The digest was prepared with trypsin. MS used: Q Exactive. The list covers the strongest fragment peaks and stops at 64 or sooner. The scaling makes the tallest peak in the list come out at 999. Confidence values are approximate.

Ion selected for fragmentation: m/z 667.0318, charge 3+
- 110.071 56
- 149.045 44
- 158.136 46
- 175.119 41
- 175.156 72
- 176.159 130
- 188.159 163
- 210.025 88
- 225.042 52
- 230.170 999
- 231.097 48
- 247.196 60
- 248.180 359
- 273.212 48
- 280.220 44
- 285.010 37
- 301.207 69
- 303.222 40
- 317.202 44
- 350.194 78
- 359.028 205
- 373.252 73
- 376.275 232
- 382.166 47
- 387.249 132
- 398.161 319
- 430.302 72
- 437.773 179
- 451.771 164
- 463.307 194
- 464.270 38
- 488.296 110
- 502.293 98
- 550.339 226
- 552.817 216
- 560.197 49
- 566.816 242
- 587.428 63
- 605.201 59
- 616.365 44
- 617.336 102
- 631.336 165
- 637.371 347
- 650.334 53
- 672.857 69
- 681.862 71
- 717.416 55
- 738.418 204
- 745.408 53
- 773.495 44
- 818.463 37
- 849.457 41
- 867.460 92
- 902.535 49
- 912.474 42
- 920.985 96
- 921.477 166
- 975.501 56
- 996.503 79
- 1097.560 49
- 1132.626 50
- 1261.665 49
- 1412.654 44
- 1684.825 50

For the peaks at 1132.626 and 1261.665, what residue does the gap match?
The spacing comes out at 129.039. That corresponds to glutamate (E), residue mass 129.043.

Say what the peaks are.
- 230.170: tag ion
- 376.275: y1
- 387.249: b3^2+
- 451.771: b4^2+
- 463.307: y2
- 502.293: b5^2+
- 550.339: y3
- 566.816: b6^2+
- 587.428: b1
- 631.336: b7^2+
- 637.371: y4
- 672.857: b8-18^2+
- 681.862: b8^2+
- 738.418: y5
- 773.495: b3
- 849.457: y6-18
- 867.460: y6
- 902.535: b4
- 996.503: y7
- 1097.560: y8
- 1132.626: b6
- 1261.665: b7
- 1412.654: y11

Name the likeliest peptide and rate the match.
[TMT6plex]-K[TMT6plex]GEETEETSSSK[TMT6plex]
P(correct): 99%